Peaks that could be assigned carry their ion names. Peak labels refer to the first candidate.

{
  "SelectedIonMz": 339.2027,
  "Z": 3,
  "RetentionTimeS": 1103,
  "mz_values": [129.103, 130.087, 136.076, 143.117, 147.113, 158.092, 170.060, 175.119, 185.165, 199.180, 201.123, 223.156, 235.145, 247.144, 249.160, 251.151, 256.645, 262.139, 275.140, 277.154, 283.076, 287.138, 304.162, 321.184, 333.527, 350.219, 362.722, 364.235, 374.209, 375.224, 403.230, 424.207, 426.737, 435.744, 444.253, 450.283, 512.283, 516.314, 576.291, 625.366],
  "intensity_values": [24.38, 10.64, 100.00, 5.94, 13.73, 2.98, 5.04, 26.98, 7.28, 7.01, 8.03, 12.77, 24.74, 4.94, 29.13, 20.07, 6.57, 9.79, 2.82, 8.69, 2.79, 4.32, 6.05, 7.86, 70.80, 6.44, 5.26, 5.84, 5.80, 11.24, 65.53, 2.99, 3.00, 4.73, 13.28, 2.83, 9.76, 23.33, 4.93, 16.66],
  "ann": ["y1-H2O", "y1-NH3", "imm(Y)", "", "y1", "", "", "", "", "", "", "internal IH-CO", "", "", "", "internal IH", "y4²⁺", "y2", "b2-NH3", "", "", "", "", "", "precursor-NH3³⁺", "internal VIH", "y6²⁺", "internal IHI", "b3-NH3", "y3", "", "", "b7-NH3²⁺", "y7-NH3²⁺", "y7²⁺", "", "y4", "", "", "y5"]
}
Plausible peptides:
1. KYVIHIDK, 99%
Modifications: none
Formula: C48H78N12O12
Calculated monoisotopic mass: 1014.5862 Da
Matched intensity: 58%
Bond coverage: 7 of 7
Species: Dictyostelium discoideum
Neutral mass: 1014.586 Da
Residues the ladder does not order: none

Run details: This sample is of Dictyostelium discoideum origin. O-fucosylated proteins of Dictyostelium discoideum slugs were captured by immunoprecipitation with anti-O-Ser-fucose antibodies. Wild-type AX3 was compared with a spy knockout lacking the O-fucosyltransferase, using three biological replicates with three technical replicates each. Recorded for this sample: strain: AX3; genotype: wild type; treatment: immunoprecipitation with anti-O-Ser-fucose antibody; extract: anti-FOS immunoprecipitate. Proteins were cut into peptides with trypsin. Which instrument and fragmentation? Q Exactive Plus and HCD.